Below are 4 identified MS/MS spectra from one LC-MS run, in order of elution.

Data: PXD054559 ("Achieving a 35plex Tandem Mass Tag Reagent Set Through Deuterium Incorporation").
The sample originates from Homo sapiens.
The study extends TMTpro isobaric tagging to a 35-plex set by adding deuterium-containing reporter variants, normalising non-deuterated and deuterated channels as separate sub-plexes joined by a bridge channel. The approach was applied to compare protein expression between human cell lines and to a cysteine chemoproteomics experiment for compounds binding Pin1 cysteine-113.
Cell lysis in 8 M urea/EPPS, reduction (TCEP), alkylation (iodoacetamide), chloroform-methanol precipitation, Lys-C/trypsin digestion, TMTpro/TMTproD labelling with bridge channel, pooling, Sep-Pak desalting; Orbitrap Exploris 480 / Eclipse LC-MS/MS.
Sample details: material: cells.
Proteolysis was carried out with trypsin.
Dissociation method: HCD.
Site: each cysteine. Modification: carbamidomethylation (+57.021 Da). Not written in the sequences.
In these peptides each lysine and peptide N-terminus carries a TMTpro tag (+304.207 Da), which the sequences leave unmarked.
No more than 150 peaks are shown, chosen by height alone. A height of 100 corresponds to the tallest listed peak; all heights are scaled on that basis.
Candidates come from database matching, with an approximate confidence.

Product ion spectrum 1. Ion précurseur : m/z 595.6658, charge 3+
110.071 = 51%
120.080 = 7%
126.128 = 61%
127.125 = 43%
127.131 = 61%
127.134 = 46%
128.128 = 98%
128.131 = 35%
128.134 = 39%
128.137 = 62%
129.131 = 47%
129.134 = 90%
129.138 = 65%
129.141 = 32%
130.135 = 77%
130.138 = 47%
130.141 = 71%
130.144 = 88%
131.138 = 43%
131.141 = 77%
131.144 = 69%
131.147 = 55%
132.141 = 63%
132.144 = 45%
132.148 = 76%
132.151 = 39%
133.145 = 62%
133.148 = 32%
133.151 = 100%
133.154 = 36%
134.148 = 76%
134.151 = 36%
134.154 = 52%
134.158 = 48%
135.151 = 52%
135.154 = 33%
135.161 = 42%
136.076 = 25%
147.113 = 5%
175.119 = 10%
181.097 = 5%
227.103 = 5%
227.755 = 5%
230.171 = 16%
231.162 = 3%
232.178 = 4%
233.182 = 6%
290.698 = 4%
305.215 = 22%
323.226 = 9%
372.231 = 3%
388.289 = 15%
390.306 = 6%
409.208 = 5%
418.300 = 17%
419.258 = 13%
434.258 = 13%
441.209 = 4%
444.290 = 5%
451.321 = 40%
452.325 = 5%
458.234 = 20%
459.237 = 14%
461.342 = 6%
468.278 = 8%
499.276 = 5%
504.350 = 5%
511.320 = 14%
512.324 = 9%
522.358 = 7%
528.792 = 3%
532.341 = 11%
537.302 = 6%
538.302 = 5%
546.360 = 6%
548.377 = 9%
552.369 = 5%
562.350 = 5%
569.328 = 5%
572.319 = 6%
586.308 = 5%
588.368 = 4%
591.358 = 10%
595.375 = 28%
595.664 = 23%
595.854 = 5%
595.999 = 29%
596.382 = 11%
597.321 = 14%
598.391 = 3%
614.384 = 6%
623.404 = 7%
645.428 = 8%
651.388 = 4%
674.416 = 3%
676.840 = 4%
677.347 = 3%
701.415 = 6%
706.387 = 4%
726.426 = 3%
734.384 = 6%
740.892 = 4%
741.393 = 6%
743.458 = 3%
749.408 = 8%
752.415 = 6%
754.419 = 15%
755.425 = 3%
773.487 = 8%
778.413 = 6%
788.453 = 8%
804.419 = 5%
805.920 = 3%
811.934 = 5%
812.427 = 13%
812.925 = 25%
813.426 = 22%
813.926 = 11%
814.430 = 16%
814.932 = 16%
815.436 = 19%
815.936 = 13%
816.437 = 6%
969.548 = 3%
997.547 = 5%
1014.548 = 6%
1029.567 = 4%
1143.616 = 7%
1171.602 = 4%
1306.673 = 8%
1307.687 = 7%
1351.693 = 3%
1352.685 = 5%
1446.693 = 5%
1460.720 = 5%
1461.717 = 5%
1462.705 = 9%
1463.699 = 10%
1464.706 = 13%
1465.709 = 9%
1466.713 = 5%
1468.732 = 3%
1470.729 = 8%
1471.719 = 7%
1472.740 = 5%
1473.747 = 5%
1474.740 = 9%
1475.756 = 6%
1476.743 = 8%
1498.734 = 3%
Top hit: RFYPESSYK
Est. probability: 99%
Mods: only the fixed ones
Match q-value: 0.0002
Marked peaks:
120.080  imm. F
126.128  reporter
127.125  reporter
127.131  reporter
127.134  reporter
128.128  reporter
128.131  reporter
128.134  reporter
128.137  reporter
129.131  reporter
129.134  reporter
129.138  reporter
129.141  reporter
130.135  reporter
130.138  reporter
130.141  reporter
130.144  reporter
131.138  reporter
131.141  reporter
131.144  reporter
131.147  reporter
132.141  reporter
132.144  reporter
132.148  reporter
132.151  reporter
133.145  reporter
133.148  reporter
133.151  reporter
133.154  reporter
134.148  reporter
134.151  reporter
134.154  reporter
134.158  reporter
135.151  reporter
135.154  reporter
135.161  reporter
136.076  imm. Y
231.162  b1++
305.215  intact tag
451.321  y1
452.325  y1 isotope
499.276  b5++
586.308  b7++
591.358  b2-NH3
595.664  precursor+++
595.999  precursor+++ isotope
614.384  y2
701.415  y3
743.458  a3
754.419  b3-NH3
755.425  b3-NH3 isotope
788.453  y4
969.548  a5
997.547  b5
1014.548  y6
1143.616  a7
1171.602  b7
1306.673  y8-H2O
1307.687  y8-H2O isotope

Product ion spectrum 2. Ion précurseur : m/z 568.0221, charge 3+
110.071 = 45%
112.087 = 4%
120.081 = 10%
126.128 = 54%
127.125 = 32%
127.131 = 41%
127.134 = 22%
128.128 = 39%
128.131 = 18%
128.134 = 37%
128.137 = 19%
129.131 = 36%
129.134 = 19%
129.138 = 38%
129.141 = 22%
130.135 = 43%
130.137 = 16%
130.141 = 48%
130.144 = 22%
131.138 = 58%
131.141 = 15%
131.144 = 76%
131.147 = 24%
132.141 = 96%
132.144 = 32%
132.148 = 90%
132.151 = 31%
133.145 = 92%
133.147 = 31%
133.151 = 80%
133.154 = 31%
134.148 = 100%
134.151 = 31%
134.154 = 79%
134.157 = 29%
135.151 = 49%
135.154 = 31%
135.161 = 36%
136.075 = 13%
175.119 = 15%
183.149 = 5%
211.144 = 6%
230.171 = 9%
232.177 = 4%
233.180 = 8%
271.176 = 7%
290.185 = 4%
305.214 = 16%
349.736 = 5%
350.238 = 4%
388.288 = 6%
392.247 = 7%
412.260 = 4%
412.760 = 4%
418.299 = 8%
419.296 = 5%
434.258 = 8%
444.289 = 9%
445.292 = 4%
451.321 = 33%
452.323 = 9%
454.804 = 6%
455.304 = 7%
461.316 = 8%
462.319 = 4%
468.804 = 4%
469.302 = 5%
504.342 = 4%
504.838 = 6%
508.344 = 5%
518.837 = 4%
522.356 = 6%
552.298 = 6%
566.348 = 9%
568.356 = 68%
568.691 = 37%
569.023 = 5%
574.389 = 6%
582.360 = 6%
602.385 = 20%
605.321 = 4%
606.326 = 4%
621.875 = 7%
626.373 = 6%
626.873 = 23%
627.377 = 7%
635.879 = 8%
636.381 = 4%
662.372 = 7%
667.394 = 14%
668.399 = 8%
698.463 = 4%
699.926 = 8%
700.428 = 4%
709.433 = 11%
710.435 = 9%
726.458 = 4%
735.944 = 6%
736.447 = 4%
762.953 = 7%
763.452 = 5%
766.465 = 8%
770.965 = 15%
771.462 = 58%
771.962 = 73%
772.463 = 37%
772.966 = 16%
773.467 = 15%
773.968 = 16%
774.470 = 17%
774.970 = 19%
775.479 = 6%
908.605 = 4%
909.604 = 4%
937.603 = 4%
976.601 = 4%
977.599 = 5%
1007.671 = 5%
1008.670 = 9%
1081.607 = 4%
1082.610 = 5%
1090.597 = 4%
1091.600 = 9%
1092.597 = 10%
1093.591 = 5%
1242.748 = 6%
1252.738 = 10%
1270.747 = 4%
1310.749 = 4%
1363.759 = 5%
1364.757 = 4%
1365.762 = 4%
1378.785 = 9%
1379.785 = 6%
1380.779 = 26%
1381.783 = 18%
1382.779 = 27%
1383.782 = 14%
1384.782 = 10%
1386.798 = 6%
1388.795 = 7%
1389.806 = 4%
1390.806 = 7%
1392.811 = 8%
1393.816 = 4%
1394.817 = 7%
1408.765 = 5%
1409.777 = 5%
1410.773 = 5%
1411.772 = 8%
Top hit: RPPAPLVTDK
Est. probability: 90%
Mods: only the fixed ones
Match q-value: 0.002
Marked peaks:
112.087  imm. R-NH3
126.128  reporter
127.125  reporter
127.131  reporter
127.134  reporter
128.128  reporter
128.131  reporter
128.134  reporter
128.137  reporter
129.131  reporter
129.134  reporter
129.138  reporter
129.141  reporter
130.135  reporter
130.137  reporter
130.141  reporter
130.144  reporter
131.138  reporter
131.141  reporter
131.144  reporter
131.147  reporter
132.141  reporter
132.144  reporter
132.148  reporter
132.151  reporter
133.145  reporter
133.147  reporter
133.151  reporter
133.154  reporter
134.148  reporter
134.151  reporter
134.154  reporter
134.157  reporter
135.151  reporter
135.154  reporter
135.161  reporter
271.176  b2-NH3++
305.214  intact tag
412.260  b5++
451.321  y1
452.323  y1 isotope
461.316  b1
462.319  b1 isotope
468.804  b6++
469.302  b6++ isotope
566.348  y2
626.373  b9++
667.394  y3
668.399  y3 isotope
698.463  a4
709.433  b4-NH3
710.435  b4-NH3 isotope
726.458  b4
766.465  y4
976.601  y6

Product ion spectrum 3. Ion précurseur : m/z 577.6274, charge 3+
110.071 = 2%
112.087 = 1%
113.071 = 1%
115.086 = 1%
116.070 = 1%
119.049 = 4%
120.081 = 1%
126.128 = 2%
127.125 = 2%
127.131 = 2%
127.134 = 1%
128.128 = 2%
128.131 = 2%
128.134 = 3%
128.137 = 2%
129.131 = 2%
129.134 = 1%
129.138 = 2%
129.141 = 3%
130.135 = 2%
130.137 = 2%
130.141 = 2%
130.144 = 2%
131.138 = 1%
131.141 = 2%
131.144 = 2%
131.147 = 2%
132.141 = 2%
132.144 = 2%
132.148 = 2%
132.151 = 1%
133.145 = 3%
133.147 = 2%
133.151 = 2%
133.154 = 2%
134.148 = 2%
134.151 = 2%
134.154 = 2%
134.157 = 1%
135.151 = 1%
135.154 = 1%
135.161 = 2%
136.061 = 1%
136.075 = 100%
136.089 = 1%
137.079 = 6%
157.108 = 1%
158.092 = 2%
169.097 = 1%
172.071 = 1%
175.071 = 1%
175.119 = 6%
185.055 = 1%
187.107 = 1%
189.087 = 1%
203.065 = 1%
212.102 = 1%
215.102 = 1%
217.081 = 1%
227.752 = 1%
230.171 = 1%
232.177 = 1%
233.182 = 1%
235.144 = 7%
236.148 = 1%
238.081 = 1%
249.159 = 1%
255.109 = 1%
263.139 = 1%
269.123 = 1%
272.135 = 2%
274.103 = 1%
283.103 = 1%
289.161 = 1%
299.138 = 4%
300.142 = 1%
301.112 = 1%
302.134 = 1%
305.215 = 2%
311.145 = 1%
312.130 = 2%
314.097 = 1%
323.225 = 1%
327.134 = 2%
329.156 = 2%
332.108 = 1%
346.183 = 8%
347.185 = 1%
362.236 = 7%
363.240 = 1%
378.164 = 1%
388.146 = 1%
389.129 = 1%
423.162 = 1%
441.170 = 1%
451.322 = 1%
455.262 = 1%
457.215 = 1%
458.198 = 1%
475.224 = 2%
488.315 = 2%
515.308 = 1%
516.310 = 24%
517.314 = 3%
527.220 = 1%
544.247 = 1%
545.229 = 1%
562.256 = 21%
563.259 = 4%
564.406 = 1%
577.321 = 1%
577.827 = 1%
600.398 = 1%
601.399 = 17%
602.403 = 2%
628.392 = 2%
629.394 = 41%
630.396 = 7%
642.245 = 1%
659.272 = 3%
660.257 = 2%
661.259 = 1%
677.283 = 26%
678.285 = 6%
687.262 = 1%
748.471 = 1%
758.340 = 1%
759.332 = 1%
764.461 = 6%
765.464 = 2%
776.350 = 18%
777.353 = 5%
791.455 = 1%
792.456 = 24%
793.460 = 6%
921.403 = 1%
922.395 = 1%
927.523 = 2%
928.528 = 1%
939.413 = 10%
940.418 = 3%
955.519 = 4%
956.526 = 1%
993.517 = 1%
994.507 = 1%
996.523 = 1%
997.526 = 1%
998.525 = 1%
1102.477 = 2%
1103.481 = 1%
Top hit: GPGLYYVDSEGNR
Est. probability: 99%
Mods: only the fixed ones
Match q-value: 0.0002
Marked peaks:
112.087  imm. R-NH3
126.128  reporter
127.125  reporter
127.131  reporter
127.134  reporter
128.128  reporter
128.131  reporter
128.134  reporter
128.137  reporter
129.131  reporter
129.134  reporter
129.138  reporter
129.141  reporter
130.135  reporter
130.137  reporter
130.141  reporter
130.144  reporter
131.138  reporter
131.141  reporter
131.144  reporter
131.147  reporter
132.141  reporter
132.144  reporter
132.148  reporter
132.151  reporter
133.145  reporter
133.147  reporter
133.151  reporter
133.154  reporter
134.148  reporter
134.151  reporter
134.154  reporter
134.157  reporter
135.151  reporter
135.154  reporter
135.161  reporter
136.075  imm. Y
137.079  imm. Y isotope
157.108  y1-H2O
158.092  y1-NH3
172.071  int GN
175.071  int DS-CO
175.119  y1
185.055  int DS-H2O
187.107  int VD-CO
189.087  int SE-CO
203.065  int DS
215.102  int VD
217.081  int SE
235.144  int YV-CO
236.148  int YV-CO isotope
263.139  int YV
272.135  y2-NH3
274.103  int SEG
283.103  int EGN-H2O
289.161  y2
299.138  int YY-CO
300.142  int YY-CO isotope
301.112  int EGN
302.134  int VDS
305.215  intact tag
314.097  int DSE-H2O
327.134  int YY
329.156  y3-NH3
332.108  int DSE
346.183  y3
347.185  y3 isotope
362.236  b1
363.240  b1 isotope
378.164  int YVD
388.146  int SEGN
389.129  int DSEG
457.215  y4-H2O
458.198  y4-NH3
475.224  y4
488.315  a3
516.310  b3
517.314  b3 isotope
544.247  y5-H2O
545.229  y5-NH3
562.256  y5
563.259  y5 isotope
601.399  a4
602.403  a4 isotope
629.394  b4
630.396  b4 isotope
659.272  y6-H2O
660.257  y6-NH3
661.259  y6-NH3 isotope
677.283  y6
678.285  y6 isotope
758.340  y7-H2O
759.332  y7-NH3
764.461  a5
765.464  a5 isotope
776.350  y7
777.353  y7 isotope
792.456  b5
793.460  b5 isotope
921.403  y8-H2O
922.395  y8-NH3
927.523  a6
928.528  a6 isotope
939.413  y8
940.418  y8 isotope
955.519  b6
956.526  b6 isotope
1102.477  y9
1103.481  y9 isotope

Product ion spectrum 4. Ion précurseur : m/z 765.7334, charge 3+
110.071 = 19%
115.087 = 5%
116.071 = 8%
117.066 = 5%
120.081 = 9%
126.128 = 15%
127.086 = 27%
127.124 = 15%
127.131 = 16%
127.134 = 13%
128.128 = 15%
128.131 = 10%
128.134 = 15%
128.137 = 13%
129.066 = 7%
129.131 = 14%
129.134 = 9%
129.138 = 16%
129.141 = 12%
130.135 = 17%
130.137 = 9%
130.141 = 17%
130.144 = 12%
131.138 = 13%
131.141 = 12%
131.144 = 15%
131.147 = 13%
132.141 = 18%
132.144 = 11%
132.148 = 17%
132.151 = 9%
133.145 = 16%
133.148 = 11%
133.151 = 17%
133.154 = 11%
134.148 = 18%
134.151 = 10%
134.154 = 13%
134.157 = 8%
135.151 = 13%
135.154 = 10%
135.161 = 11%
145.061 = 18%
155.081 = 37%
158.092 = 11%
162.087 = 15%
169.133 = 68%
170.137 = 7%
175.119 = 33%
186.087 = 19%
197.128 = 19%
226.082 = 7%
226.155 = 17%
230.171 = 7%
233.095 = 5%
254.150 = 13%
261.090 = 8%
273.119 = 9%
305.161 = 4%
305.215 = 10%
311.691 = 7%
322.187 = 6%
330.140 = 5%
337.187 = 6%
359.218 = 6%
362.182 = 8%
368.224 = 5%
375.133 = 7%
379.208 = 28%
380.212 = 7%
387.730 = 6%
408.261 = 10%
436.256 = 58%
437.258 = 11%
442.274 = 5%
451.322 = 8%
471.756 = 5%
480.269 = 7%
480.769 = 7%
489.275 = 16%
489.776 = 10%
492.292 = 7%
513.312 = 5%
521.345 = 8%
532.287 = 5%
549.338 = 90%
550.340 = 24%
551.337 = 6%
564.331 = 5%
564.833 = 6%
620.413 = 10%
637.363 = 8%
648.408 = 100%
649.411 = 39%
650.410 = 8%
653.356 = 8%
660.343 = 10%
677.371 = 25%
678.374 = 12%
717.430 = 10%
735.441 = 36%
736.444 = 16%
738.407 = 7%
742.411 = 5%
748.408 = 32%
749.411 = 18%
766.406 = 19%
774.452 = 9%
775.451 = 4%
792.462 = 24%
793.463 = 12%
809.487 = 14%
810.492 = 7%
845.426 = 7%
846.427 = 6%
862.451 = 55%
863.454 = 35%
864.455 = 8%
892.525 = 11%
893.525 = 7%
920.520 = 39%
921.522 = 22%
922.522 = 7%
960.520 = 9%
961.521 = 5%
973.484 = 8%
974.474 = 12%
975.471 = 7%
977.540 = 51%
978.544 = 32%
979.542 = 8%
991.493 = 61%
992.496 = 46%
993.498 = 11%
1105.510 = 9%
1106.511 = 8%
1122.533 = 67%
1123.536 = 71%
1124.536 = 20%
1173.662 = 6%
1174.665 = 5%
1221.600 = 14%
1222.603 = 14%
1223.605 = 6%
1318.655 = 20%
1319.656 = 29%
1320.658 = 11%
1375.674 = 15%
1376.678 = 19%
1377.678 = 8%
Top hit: MLVSGQGPVMENAQGLGFR
Est. probability: 99%
Mods: only the fixed ones
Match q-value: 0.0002
Marked peaks:
117.066  int SG-CO
120.081  imm. F
126.128  reporter
127.086  int GP-CO
127.124  reporter
127.131  reporter
127.134  reporter
128.128  reporter
128.131  reporter
128.134  reporter
128.137  reporter
129.131  reporter
129.134  reporter
129.138  reporter
129.141  reporter
130.135  reporter
130.137  reporter
130.141  reporter
130.144  reporter
131.138  reporter
131.141  reporter
131.144  reporter
131.147  reporter
132.141  reporter
132.144  reporter
132.148  reporter
132.151  reporter
133.145  reporter
133.148  reporter
133.151  reporter
133.154  reporter
134.148  reporter
134.151  reporter
134.154  reporter
134.157  reporter
135.151  reporter
135.154  reporter
135.161  reporter
145.061  int SG
155.081  int GP
158.092  y1-NH3
169.133  int PV-CO
170.137  int PV-CO isotope
175.119  y1
186.087  int GQ
197.128  int PV
233.095  int ME-CO
254.150  int GPV
261.090  int ME
273.119  int SGQ
305.161  y2-NH3
305.215  intact tag
322.187  y2
330.140  int SGQG
362.182  y3-NH3
375.133  int MEN
379.208  y3
380.212  y3 isotope
408.261  a1
436.256  b1
437.258  b1 isotope
492.292  y4
521.345  a2
532.287  y5-NH3
549.338  b2
550.340  b2 isotope
620.413  a3
648.408  b3
649.411  b3 isotope
650.410  b3 2nd isotope
660.343  y6-NH3
677.371  y6
678.374  y6 isotope
717.430  b4-H2O
735.441  b4
736.444  b4 isotope
748.408  y7
749.411  y7 isotope
774.452  b5-H2O
775.451  b5-H2O isotope
792.462  b5
793.463  b5 isotope
845.426  y8-NH3
846.427  y8-NH3 isotope
862.451  y8
863.454  y8 isotope
864.455  y8 2nd isotope
892.525  a6
893.525  a6 isotope
920.520  b6
921.522  b6 isotope
922.522  b6 2nd isotope
960.520  b7-NH3
961.521  b7-NH3 isotope
973.484  y9-H2O
974.474  y9-NH3
975.471  y9-NH3 isotope
977.540  b7
978.544  b7 isotope
979.542  b7 2nd isotope
991.493  y9
992.496  y9 isotope
993.498  y9 2nd isotope
1105.510  y10-NH3
1106.511  y10-NH3 isotope
1122.533  y10
1123.536  y10 isotope
1124.536  y10 2nd isotope
1173.662  b9
1174.665  b9 isotope
1221.600  y11
1222.603  y11 isotope
1223.605  y11 2nd isotope
1318.655  y12
1319.656  y12 isotope
1320.658  y12 2nd isotope
1375.674  y13
1376.678  y13 isotope
1377.678  y13 2nd isotope